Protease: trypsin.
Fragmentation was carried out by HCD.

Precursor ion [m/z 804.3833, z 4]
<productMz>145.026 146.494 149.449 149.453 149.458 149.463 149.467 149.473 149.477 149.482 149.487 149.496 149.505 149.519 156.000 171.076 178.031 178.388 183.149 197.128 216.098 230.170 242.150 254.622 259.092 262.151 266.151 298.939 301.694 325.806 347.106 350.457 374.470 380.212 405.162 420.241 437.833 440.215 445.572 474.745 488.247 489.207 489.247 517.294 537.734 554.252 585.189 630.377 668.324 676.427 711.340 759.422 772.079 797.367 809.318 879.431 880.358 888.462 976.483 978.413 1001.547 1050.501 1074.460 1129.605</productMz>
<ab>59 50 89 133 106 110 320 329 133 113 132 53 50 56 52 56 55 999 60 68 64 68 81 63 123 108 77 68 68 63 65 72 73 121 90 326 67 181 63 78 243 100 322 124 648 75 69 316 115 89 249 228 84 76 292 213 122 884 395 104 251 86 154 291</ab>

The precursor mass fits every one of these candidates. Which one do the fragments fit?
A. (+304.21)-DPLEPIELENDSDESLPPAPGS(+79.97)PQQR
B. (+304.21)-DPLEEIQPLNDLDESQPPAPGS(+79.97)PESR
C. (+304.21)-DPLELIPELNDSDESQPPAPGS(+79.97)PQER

Selected: B, (+304.21)-DPLEEIQPLNDLDESQPPAPGS(+79.97)PESR. Matching the b and y ions to the spectrum gives 4 for A, 15 for B and 4 for C.

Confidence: 99%
Annotation:
216.10  SQ internal
242.15  IQ internal
259.09  EE internal
262.15  y2
266.15  PPA internal
405.16  y7++
420.24  b1
440.22  y9-H3PO4++
488.25  y4
489.21  y9++
517.29  b2
537.73  y10++
630.38  b3
668.32  PLNDLD internal
711.34  y7-H3PO4
759.42  b4
809.32  y7
879.43  y9-H3PO4
880.36  y8
888.46  b5
976.48  y10-H3PO4
1001.55  b6
1074.46  y10
1129.61  b7